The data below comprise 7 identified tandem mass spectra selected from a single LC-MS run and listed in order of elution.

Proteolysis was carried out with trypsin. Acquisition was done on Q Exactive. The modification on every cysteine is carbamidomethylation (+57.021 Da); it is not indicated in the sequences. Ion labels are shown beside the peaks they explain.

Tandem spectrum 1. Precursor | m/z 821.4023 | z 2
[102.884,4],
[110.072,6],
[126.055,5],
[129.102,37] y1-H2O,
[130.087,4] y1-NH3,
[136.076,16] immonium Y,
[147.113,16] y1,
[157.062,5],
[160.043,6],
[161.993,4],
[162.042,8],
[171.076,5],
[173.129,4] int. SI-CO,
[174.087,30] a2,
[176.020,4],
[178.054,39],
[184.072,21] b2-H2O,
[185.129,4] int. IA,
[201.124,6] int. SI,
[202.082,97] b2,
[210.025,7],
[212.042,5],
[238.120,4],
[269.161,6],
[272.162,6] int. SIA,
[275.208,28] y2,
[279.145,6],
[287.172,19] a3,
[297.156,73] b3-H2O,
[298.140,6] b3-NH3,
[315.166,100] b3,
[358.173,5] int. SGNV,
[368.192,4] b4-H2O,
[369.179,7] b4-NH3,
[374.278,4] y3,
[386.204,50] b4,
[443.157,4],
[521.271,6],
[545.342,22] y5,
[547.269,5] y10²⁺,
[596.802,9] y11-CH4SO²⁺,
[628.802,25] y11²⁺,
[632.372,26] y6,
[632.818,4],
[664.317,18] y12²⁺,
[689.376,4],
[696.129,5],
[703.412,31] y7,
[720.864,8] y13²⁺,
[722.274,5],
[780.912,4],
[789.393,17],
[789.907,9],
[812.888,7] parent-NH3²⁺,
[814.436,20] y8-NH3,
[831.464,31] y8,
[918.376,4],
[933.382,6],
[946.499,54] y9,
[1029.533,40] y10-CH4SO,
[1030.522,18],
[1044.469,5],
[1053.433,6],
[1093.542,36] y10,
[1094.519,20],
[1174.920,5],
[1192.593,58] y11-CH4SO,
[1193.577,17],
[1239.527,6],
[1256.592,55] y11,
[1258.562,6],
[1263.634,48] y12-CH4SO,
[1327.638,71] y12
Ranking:
  NSIAYM[+15.9949]DQASGNVKK (99%)
Elemental formula: C68H112N20O25S
Precursor error: +4.4 ppm
Explained intensity: 81%
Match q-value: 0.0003
Precursor neutral mass: 1640.790 Da

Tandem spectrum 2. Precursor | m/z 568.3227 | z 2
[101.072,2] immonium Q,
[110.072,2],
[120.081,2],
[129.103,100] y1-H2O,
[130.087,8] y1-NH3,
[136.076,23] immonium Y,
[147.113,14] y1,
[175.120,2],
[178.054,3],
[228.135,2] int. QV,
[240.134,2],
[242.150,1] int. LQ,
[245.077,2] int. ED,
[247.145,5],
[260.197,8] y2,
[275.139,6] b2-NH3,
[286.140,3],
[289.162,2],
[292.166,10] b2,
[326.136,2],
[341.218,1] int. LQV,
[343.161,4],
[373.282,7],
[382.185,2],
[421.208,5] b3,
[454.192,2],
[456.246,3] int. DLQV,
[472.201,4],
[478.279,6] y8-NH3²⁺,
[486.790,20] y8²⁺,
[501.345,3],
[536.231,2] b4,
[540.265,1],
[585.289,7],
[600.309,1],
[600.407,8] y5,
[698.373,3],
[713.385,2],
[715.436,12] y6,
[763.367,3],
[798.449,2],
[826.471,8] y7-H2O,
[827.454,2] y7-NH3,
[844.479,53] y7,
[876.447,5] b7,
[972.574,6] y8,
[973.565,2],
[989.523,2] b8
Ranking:
  YKEDLQVLK (99%)
Elemental formula: C52H86N12O16
Precursor error: +2.1 ppm
Explained intensity: 83%
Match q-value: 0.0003
Precursor neutral mass: 1134.631 Da

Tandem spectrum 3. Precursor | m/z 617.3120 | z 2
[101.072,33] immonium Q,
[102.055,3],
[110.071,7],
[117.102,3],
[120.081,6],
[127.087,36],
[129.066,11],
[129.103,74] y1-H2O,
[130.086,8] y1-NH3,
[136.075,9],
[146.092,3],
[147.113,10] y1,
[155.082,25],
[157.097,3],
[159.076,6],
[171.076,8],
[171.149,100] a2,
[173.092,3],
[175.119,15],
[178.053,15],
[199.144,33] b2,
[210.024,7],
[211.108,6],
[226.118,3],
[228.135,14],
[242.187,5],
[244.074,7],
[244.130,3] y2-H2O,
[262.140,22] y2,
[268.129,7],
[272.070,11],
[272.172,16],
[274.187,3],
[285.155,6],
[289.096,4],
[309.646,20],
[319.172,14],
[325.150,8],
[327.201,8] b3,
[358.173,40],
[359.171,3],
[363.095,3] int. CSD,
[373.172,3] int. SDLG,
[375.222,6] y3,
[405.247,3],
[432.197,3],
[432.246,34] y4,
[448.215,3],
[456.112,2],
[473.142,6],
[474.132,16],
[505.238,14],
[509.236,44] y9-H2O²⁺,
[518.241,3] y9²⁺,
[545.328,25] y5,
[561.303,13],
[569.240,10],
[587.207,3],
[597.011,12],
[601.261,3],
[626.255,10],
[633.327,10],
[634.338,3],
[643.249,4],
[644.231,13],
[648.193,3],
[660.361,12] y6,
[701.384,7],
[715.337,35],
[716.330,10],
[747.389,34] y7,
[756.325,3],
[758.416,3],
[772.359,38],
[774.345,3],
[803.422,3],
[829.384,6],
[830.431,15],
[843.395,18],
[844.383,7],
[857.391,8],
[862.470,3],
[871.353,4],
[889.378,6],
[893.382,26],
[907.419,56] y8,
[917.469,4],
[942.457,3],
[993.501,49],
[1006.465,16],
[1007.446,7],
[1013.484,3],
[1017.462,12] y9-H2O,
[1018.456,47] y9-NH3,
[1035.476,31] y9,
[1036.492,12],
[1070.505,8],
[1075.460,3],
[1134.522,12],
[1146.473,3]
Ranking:
  VVQCSDLGLDK (99%)
Elemental formula: C51H88N14O19S
Precursor error: +1.9 ppm
Explained intensity: 44%
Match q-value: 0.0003
Precursor neutral mass: 1232.609 Da

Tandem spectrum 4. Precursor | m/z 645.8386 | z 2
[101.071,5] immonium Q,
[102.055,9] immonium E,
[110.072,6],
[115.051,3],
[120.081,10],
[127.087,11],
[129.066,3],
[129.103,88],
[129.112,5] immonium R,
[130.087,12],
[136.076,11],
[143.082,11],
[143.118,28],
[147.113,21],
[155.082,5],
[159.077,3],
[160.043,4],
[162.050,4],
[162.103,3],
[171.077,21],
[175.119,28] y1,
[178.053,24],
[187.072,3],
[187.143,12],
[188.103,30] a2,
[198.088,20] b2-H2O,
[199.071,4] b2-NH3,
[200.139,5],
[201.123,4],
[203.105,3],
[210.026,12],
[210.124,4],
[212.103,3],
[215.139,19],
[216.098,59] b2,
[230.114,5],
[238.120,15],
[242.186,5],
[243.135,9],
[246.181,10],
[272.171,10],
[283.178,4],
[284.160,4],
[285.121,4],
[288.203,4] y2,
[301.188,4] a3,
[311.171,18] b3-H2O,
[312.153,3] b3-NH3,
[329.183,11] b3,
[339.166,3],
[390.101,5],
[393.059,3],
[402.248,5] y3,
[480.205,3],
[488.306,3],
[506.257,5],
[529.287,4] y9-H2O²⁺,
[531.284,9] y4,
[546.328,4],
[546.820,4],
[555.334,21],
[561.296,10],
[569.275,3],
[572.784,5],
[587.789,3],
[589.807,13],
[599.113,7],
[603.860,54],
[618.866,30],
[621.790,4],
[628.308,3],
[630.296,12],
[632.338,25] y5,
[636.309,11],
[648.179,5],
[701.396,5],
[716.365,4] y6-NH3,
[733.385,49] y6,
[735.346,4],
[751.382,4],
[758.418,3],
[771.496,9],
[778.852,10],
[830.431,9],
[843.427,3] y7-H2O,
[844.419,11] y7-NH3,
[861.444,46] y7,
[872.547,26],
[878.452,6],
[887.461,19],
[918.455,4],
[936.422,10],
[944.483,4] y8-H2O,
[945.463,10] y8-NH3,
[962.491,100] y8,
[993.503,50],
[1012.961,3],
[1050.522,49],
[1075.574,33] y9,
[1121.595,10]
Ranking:
  NTLTQTTENLR (99%)
Elemental formula: C52H91N17O21
Precursor error: +4.0 ppm
Explained intensity: 38%
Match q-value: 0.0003
Precursor neutral mass: 1289.663 Da

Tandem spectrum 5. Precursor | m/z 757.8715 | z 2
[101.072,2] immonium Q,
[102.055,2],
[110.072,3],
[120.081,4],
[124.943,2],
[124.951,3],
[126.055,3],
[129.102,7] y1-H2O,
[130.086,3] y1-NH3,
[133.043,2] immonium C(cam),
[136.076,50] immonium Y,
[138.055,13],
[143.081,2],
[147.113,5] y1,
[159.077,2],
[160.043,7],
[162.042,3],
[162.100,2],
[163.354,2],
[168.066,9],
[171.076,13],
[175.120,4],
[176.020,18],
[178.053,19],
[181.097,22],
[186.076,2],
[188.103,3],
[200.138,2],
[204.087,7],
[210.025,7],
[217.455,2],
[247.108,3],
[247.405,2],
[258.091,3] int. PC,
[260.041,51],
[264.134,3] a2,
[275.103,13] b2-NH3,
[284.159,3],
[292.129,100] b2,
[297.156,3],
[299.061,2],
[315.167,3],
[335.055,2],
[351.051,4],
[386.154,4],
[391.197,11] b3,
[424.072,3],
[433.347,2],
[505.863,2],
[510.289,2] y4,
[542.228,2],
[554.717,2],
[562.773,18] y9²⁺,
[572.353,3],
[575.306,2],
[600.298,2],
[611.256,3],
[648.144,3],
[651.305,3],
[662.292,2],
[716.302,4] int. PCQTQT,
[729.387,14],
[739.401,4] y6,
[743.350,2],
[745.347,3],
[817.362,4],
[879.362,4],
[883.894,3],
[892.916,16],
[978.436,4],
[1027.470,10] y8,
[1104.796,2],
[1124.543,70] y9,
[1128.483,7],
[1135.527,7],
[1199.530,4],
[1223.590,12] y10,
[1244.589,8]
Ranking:
  YQVPCQTQTYVK (85%)
  another sequence or form (15%)
Elemental formula: C67H103N17O21S
Precursor error: +3.3 ppm
Explained intensity: 48%
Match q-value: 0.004
Precursor neutral mass: 1513.728 Da

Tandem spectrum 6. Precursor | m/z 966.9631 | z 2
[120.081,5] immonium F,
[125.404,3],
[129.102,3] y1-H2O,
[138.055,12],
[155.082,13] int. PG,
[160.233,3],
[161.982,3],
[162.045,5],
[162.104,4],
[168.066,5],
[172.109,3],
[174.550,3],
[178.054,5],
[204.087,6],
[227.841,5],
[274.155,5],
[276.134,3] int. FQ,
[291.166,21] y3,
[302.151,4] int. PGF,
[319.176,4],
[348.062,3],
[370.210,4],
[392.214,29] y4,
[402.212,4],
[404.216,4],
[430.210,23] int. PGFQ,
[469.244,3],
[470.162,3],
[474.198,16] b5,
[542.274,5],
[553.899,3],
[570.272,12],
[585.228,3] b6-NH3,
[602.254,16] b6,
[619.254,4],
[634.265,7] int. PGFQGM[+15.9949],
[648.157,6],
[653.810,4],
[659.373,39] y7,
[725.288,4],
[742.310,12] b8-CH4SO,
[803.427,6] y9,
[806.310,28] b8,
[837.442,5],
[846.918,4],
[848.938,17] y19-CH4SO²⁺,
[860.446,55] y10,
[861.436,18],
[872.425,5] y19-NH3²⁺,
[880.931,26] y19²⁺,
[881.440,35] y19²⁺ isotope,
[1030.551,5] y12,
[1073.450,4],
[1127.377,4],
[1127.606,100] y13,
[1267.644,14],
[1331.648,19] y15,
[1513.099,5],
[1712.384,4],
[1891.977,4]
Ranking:
  GDPGFQGM[+15.9949]PGIGGSPGITGSK (99%)
Elemental formula: C82H129N23O29S
Precursor error: +3.6 ppm
Explained intensity: 73%
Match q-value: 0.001
Precursor neutral mass: 1931.912 Da

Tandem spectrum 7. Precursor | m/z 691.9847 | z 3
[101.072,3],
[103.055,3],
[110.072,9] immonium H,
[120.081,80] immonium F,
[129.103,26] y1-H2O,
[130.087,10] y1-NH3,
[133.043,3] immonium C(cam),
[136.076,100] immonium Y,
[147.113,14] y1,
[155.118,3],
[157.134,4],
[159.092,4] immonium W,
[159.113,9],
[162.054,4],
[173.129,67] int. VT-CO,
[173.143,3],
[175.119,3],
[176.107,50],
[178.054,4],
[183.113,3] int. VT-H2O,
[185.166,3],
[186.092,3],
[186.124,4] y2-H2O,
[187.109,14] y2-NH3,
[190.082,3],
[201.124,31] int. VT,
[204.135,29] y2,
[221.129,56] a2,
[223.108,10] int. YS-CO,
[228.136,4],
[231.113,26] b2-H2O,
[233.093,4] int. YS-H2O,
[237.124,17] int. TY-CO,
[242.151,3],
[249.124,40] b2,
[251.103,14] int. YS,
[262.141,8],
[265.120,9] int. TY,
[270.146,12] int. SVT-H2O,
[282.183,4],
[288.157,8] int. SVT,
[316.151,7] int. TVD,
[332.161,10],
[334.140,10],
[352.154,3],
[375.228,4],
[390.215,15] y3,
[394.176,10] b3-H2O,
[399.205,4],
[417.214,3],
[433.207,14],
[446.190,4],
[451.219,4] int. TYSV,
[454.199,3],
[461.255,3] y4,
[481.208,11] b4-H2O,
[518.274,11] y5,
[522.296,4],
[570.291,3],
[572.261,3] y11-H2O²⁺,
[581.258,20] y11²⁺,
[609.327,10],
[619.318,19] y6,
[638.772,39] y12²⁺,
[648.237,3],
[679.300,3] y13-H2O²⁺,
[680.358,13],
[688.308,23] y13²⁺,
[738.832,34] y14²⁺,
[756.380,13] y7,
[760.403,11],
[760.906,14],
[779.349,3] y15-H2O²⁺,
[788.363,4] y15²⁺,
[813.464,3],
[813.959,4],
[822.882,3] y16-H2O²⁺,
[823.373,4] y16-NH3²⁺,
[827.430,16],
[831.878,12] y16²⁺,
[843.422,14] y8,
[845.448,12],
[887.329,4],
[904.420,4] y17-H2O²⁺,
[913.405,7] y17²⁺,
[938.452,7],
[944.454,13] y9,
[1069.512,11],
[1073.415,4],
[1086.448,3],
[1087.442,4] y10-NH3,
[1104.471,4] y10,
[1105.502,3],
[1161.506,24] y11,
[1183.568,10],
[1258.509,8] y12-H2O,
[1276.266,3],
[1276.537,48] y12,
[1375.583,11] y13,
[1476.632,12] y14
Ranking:
  FTYSVTVDGCTSHTGAWGK (99%)
Elemental formula: C91H132N24O30S
Precursor error: +2.9 ppm
Explained intensity: 76%
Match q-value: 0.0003
Precursor neutral mass: 2072.932 Da